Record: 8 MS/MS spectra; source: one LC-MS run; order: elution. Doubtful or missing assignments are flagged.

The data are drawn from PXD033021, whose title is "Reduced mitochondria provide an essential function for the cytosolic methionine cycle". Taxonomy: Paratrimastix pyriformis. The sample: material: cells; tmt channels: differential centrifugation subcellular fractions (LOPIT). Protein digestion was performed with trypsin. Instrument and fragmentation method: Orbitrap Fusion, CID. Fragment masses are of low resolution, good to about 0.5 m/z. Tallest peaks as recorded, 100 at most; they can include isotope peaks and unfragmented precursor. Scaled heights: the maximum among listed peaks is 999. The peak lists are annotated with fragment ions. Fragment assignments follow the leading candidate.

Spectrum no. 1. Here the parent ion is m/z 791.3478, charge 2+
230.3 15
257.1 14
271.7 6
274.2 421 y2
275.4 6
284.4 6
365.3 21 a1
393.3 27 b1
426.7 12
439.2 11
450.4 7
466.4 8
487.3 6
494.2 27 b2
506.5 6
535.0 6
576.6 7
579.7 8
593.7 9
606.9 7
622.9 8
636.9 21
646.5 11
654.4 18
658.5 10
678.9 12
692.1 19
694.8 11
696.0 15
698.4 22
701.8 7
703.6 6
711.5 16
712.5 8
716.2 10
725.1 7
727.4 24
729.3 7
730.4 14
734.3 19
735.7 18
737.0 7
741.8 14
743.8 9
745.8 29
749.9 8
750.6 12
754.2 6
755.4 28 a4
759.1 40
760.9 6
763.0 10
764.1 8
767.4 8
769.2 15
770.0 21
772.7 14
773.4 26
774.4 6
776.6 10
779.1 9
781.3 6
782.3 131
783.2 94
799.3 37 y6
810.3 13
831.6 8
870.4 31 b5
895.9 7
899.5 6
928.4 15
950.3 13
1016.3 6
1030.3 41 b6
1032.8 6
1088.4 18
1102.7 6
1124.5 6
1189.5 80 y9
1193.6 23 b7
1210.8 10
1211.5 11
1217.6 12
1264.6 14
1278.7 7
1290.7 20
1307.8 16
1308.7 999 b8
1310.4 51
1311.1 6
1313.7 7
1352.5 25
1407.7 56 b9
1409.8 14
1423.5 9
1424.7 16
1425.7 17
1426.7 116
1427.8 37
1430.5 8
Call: (tmt)-YTC(cam)Q(deam)SC(cam)YDVR
Probability: 99%

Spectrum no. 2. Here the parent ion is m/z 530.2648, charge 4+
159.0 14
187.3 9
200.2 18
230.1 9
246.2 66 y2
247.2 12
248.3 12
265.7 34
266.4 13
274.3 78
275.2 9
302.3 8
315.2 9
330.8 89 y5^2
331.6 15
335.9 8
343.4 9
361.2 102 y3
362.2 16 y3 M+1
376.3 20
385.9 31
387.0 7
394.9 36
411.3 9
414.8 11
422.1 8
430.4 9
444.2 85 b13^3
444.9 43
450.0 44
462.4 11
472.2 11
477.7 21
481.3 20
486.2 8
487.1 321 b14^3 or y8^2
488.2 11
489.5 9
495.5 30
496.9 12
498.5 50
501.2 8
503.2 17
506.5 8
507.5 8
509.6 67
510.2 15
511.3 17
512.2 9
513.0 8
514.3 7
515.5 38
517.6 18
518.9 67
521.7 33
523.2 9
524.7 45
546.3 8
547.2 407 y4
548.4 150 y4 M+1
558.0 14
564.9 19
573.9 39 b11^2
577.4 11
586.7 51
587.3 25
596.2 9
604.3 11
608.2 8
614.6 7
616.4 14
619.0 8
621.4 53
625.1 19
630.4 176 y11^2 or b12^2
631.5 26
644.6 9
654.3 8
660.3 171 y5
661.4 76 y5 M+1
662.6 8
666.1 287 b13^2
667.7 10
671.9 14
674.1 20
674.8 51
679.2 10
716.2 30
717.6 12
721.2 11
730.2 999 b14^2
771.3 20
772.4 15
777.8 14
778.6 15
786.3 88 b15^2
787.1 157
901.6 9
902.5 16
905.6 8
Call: AALEAHHEDATLAQIWDAR
Probability: 99%

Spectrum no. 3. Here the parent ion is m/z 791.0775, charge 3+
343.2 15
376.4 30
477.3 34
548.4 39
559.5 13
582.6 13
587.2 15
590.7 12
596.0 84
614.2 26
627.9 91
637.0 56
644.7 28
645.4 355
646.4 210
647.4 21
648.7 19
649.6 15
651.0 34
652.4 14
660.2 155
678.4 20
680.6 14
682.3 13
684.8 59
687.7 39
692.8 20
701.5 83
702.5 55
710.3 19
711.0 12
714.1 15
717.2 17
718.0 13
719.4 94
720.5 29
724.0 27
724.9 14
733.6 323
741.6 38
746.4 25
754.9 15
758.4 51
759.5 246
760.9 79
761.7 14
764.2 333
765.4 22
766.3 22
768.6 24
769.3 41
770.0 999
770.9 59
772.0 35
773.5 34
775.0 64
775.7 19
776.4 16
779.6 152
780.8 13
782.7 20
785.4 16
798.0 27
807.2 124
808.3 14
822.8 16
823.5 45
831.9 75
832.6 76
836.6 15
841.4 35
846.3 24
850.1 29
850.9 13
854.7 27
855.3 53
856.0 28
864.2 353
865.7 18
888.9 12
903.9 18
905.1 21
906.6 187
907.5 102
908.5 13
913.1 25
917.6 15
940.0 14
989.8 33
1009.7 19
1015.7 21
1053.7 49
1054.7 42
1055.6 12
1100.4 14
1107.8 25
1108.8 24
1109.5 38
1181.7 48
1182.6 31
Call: not identified

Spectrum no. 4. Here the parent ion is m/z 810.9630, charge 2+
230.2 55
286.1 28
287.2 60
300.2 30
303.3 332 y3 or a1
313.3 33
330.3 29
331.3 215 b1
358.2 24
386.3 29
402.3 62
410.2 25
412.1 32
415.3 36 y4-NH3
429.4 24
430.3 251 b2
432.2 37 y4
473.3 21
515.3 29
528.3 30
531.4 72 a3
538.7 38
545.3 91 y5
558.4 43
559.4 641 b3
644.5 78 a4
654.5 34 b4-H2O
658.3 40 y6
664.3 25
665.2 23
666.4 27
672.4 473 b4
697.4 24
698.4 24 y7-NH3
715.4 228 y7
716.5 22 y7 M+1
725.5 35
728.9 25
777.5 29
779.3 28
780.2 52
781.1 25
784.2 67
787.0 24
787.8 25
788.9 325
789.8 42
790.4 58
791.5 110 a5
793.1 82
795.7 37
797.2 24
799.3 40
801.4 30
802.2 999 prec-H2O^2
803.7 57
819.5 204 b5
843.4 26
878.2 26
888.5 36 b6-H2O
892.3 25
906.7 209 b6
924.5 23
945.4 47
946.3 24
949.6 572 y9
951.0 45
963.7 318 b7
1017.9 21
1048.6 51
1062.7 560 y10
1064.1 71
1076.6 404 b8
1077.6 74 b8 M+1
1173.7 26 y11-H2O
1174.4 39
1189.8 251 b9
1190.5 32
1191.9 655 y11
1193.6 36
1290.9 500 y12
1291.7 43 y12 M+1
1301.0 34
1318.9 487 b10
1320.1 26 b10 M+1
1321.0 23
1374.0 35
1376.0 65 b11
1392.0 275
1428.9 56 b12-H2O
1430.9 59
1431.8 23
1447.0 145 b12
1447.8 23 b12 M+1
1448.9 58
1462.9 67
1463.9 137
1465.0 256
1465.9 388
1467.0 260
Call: (tmt)-TVELFSGIIQ(deam)GAR
Probability: 99%

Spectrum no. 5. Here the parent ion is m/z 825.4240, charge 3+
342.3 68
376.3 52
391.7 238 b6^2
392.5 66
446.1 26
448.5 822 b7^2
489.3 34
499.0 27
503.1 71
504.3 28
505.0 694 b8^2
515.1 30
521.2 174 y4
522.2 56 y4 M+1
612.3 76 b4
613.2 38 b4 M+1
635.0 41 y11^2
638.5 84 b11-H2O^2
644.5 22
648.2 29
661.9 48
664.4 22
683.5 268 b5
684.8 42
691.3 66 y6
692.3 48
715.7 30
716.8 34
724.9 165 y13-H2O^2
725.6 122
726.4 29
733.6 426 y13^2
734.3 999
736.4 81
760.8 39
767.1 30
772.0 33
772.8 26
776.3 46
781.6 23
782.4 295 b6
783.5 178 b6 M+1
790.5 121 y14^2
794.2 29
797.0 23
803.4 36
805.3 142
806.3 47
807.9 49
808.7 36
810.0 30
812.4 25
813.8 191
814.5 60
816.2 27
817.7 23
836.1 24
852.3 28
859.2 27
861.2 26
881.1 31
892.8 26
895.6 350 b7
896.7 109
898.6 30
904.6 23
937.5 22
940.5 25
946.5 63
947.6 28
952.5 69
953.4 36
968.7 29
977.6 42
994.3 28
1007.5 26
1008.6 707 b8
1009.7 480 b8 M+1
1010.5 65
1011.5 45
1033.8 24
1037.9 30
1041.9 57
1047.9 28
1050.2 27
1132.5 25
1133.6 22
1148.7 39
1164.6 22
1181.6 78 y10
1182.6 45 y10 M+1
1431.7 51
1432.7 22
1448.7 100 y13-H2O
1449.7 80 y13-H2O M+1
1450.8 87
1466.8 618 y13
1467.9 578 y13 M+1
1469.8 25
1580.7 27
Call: (tmt)-DPGLAVLIPTSNNFN(deam)GLGEC(cam)R
Probability: 50%
Also possible: (tmt)-DPGLAVLIPTSNN(deam)FNGLGEC(cam)R (30%); (tmt)-DPGLAVLIPTSN(deam)NFNGLGEC(cam)R (15%)
Positional isomers that this scan does not fully resolve.

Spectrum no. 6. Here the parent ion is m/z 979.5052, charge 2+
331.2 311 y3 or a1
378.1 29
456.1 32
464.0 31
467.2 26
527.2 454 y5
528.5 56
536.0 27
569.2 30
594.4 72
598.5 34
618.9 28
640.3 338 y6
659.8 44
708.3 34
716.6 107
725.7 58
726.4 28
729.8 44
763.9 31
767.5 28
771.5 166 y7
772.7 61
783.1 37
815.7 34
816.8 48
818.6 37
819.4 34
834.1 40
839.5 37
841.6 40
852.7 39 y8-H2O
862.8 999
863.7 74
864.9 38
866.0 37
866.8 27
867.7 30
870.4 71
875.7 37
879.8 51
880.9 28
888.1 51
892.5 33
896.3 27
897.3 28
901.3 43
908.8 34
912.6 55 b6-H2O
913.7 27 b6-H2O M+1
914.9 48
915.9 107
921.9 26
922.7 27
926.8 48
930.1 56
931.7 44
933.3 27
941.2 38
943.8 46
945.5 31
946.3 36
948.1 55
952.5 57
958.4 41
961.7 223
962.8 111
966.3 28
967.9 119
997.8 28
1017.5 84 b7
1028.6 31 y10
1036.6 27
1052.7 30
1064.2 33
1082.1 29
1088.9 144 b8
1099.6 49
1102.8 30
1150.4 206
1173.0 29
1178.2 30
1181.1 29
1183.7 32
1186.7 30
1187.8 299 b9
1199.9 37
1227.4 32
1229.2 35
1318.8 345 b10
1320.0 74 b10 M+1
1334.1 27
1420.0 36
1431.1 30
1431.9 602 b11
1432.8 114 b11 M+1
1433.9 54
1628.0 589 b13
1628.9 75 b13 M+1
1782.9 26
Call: (tmt)-EEEIAESAVMLPVPTN
Probability: 90%

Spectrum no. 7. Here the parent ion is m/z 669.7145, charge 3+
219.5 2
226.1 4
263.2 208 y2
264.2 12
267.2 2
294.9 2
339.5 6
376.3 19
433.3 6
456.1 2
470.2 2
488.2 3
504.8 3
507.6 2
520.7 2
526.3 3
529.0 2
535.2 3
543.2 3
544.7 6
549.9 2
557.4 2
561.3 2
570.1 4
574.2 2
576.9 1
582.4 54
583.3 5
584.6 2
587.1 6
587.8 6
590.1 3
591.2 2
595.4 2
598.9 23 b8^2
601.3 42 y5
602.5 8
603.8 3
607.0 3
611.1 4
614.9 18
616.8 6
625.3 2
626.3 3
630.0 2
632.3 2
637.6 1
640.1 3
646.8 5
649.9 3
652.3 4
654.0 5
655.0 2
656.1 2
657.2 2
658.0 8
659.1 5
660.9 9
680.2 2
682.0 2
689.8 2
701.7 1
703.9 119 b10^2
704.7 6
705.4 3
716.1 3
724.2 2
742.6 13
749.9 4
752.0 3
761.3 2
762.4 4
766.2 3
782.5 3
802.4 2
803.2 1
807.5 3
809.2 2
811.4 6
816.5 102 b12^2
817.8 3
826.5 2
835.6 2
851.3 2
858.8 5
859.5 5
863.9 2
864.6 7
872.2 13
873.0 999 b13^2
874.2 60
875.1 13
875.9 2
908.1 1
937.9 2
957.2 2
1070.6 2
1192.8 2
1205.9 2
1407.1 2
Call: (tmt)-LAQLFHEQPLPQLPF
Probability: 90%

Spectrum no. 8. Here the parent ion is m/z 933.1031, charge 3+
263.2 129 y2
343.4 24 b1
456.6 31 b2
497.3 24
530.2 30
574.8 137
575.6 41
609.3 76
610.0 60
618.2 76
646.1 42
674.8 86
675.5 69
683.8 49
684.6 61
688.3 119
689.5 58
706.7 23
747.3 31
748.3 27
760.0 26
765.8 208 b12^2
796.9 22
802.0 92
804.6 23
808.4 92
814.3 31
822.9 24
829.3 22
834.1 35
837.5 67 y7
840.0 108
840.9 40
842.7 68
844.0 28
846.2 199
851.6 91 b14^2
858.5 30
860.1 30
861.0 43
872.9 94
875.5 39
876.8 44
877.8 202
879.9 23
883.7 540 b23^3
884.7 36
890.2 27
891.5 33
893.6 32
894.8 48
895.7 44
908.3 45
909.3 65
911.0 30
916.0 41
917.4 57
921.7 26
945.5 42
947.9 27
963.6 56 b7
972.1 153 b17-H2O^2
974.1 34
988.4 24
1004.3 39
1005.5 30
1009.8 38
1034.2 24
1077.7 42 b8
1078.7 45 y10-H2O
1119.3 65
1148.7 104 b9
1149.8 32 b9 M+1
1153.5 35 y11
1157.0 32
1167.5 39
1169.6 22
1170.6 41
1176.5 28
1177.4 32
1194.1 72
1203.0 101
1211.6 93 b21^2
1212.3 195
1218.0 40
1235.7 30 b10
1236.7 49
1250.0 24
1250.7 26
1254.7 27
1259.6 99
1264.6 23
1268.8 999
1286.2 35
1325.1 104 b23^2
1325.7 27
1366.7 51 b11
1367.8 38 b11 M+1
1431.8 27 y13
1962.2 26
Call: (tmt)-LLGTDFSNASMYDGSTAC(cam)TEAILM
Probability: 99%